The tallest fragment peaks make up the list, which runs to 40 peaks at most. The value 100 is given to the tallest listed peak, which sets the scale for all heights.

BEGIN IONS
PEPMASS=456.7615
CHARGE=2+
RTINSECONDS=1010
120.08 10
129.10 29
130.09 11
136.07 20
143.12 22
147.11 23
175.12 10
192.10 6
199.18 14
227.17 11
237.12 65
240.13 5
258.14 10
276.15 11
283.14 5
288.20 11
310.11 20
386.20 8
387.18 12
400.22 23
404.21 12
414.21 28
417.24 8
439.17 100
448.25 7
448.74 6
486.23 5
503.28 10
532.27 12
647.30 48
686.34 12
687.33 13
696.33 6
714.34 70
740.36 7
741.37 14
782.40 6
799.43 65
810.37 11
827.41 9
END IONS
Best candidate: LLS(-h2o)NVQEK
Match confidence: 85%
Modifications: dehydration on S3
Chemical formula: C40H69N11O13
Mass error: +0.9 ppm
Backbone bonds with an ion: 6 of 7
Protein's organism: Caenorhabditis elegans
Neutral mass: 911.508 Da
Stretches of unproven order: S3-N4
Peak annotations:
799.43 y7
129.10 y1-H2O
147.11 y1
400.22 y7^2
199.18 a2
387.18 y3-NH3
404.21 y3
686.34 y6
130.09 y1-NH3
227.17 b2
276.15 y2
258.14 y2-H2O
503.28 y4
386.20 y3-H2O
448.25 precursor-NH3^2
782.40 y7-NH3
283.14 S(-h2o)NV internal

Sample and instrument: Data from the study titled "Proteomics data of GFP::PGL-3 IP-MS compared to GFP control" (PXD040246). The sample derives from Caenorhabditis elegans. Sample conditions: material: embryos; treatment: heat stress (26 °C); extract: GFP-Trap immunoprecipitation. enzyme=trypsin. The fragmentation method was HCD, and the measurements were made on Orbitrap Exploris 480.